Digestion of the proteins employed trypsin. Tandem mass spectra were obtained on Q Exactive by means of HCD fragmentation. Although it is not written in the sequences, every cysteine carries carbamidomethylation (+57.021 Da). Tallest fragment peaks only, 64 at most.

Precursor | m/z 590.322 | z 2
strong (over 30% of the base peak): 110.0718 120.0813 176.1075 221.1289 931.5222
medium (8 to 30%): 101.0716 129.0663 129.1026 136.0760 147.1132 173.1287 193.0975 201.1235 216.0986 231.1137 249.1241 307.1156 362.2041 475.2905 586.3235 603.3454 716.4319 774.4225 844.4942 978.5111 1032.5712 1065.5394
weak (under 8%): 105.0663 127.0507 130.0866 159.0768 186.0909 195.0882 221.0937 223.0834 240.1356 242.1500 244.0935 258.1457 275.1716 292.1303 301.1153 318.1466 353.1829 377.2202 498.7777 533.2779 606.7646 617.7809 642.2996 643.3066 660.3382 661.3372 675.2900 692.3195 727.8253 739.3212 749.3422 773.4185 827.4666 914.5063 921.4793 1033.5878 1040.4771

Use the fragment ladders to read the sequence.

The precursor sits at m/z 590.322 with charge 2+, so the neutral mass is 1178.629 Da.

From a start of water plus a proton (19.018), the y ions read from the C-terminal end:
y1 147.1132: +128.0954 = K
y2 275.1716: +128.0584 = Q
y3 362.2041: +87.0325 = S
y4 475.2905: +113.0864 = L/I
y5 603.3454: +128.0549 = Q
y6 716.4319: +113.0865 = L/I
y7 844.4942: +128.0623 = Q
y8 931.5222: +87.0280 = S
y9 1032.5712: +101.0490 = T
From the last y ion up to MH+: 147.07 = F

The peptide FTSQLQLSQK is the match, with a theoretical mass of 1178.630 Da. The steps do not tell L from I, so the letters chosen there are not shown by the ladders.

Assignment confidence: 0.99
Explained peaks: 147.1132 y1 +K, 275.1716 y2 +Q, 362.2041 y3 +S, 475.2905 y4 +L, 603.3454 y5 +Q, 716.4319 y6 +L, 844.4942 y7 +Q, 931.5222 y8 +S, 1032.5712 y9 +T, 249.1241 b2 +FT, 129.1026 y1-H2O, 130.0866 y1-NH3, 258.1457 y2-NH3, 586.3235 y5-NH3, 827.4666 y7-NH3, 231.1137 b2-H2O, 318.1466 b3-H2O, 221.1289 a2, 173.1287 LS-CO internal, 201.1235 LS internal, 216.0986 SQ internal, 242.1500 QL internal, 101.0716 immonium Q, 120.0813 immonium F